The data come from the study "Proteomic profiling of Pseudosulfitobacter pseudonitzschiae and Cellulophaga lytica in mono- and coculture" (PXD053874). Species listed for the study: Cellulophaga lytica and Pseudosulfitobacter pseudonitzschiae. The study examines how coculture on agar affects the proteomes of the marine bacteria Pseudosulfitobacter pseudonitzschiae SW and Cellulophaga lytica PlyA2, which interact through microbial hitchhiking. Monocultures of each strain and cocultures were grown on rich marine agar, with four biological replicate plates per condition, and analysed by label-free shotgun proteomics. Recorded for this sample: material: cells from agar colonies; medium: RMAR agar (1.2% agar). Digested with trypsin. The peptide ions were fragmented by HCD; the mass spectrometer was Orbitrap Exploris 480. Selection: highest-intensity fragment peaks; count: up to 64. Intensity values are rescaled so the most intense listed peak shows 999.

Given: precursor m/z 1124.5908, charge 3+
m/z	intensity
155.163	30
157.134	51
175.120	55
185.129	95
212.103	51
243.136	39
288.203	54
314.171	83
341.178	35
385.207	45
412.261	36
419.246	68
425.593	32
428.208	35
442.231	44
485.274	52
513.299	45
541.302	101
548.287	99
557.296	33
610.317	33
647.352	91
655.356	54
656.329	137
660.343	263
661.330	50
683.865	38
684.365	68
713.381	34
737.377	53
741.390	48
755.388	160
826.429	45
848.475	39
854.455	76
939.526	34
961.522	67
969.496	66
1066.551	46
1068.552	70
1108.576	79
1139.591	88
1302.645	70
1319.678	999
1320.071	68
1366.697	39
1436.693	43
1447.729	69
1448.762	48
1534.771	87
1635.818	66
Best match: AIEAGVDVVDVALGGLSGLTSQPNFNSLVEMLR
Chance of being right: 99%
Not ruled out: -
Modifications: none | Chemical formula: C147H243N39O49S | Precursor mass error: +1.9 ppm | Intensity explained: 78% | Cleavages seen: 23 of 32 | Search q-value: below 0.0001
Annotation:
155.163	30	none
157.134	51	a2
175.120	55	y1
185.129	95	b2
212.103	51	internal PN
243.136	39	internal IE
288.203	54	y2
314.171	83	b3
341.178	35	none
385.207	45	b4
412.261	36	none
419.246	68	y3
425.593	32	none
428.208	35	none
442.231	44	b5
485.274	52	none
513.299	45	none
541.302	101	b6
548.287	99	y4
557.296	33	none
610.317	33	none
647.352	91	y5
655.356	54	none
656.329	137	b7
660.343	263	y11^2
661.330	50	none
683.865	38	none
684.365	68	none
713.381	34	none
737.377	53	b8-H2O
741.390	48	none
755.388	160	b8
826.429	45	none
848.475	39	none
854.455	76	b9
939.526	34	none
961.522	67	y8
969.496	66	b10
1066.551	46	none
1068.552	70	b11
1108.576	79	y9
1139.591	88	b12
1302.645	70	y11-NH3
1319.678	999	y11
1320.071	68	none
1366.697	39	b15
1436.693	43	none
1447.729	69	y12
1448.762	48	none
1534.771	87	y13
1635.818	66	y14